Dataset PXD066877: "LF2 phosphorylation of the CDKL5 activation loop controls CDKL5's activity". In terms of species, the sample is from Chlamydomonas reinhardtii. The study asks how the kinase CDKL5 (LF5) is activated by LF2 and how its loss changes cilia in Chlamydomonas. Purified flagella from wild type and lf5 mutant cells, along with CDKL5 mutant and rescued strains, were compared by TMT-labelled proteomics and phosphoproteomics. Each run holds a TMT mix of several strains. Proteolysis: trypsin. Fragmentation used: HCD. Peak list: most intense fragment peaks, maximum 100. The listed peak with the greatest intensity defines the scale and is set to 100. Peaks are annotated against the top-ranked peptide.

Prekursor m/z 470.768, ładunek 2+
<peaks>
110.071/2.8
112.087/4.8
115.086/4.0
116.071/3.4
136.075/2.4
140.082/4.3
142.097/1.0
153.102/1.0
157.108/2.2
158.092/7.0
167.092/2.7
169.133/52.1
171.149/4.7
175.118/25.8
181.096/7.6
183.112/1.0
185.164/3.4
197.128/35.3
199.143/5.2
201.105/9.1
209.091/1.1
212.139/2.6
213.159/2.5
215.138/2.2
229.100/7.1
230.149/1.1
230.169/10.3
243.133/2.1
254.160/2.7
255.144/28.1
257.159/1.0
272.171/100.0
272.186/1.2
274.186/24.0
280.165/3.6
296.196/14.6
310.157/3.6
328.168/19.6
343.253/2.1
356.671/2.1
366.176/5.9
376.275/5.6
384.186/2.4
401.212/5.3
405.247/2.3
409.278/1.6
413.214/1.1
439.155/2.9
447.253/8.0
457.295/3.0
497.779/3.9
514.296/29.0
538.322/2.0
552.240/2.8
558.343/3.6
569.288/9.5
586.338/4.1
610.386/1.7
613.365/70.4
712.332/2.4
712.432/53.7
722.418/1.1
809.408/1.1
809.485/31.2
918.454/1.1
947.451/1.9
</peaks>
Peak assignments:
- y1+, 175.118
- y2+, 272.171
- y3+, 401.212
- y4+, 514.296
- y5+, 613.365
- y6+, 712.432
- y7+, 809.485
- y7++, 405.247
- b2+, 229.100
- b3+, 328.168
- y1-H2O+, 157.108
- y1-NH3+, 158.092
- y2-H2O+, 254.160
- y2-NH3+, 255.144
- y3-NH3+, 384.186
- b3-H2O+, 310.157
- a2+, 201.105
- int(PV-CO), 169.133
- int(VV-CO), 171.149
- int(VI-CO), 185.164
- int(PV), 197.128
- int(VV), 199.143
- int(VI), 213.159
- int(IE-CO), 215.138
- int(IE), 243.133
- int(PVV), 296.196
- int(PVVI), 409.278
- int(PVVIE), 538.322
- imm. R-NH3, 112.087
Matches:
1. MPVVIEPR: firm
Modifications: none
Formula: C42H73N11O11S
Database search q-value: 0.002